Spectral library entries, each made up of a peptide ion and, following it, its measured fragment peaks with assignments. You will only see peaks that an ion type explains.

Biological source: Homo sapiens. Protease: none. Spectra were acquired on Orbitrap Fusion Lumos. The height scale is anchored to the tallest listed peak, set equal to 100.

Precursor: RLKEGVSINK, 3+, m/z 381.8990
655.422[100] a6;
129.102[100] y1-H2O;
1143.679[55] p;
742.455[39] a7;
461.271[37] y4;
147.112[25] y1;
261.155[23] y2;
130.086[22] y1-NH3;
398.286[18] b3;
770.447[18] b7;
584.349[15] b5;
244.128[12] y2-NH3;
752.445[12] b7-H2O;
264.168[12] b4(2+);
617.360[10] y6;
683.420[10] b6;
255.162[9] b4-H2O(2+);
374.238[8] y3;
292.678[7] b5(2+);
242.197[6] a2
Match probability: 99%

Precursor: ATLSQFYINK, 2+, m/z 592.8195
899.460[100] y7;
1012.541[45] y8;
812.428[20] y6;
684.370[17] y5;
129.102[15] y1-H2O;
537.301[15] y4;
261.155[14] y2;
268.165[14] b3-H2O;
145.097[13] a2;
173.091[13] b2;
374.238[10] y3;
136.075[10] Imm-Y;
526.229[7] int(SQFY);
506.779[6] y8(2+);
147.112[4] y1;
363.165[4] int(SQF)
Match probability: 99%

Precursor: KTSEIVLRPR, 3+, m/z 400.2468
1070.628[100] y9;
969.579[37] y8;
377.256[6] y6(2+);
623.398[5] y5-NH3;
526.814[4] y9-H2O(2+);
524.329[4] y4-NH3;
640.422[4] y5;
272.171[4] y2;
441.777[3] y7(2+);
753.509[2] y6;
736.476[2] y6-NH3;
300.118[2] int(TSE-H2O);
541.355[2] y4;
175.118[2] y1;
318.128[2] int(TSE);
217.081[2] int(SE);
171.075[1] int(TS-H2O);
189.086[1] int(TS);
271.181[1] y4(2+);
255.143[1] y2-NH3
Match probability: 99%

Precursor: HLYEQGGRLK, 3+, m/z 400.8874
530.340[100] y5;
641.372[77] y6-NH3;
251.150[67] b2;
110.071[60] Imm-H;
396.202[58] b3-H2O;
129.102[50] y1-H2O;
414.213[49] b3;
223.155[42] a2;
543.255[37] b4;
136.076[34] Imm-Y;
102.055[21] Imm-E;
147.113[19] y1;
130.086[17] y1-NH3;
787.440[16] y7;
473.317[15] y4;
658.397[13] y6;
770.414[10] y7-NH3;
513.312[8] y5-NH3;
515.261[7] a4;
265.673[6] y5(2+);
475.754[5] y8(2+)
Match probability: 99%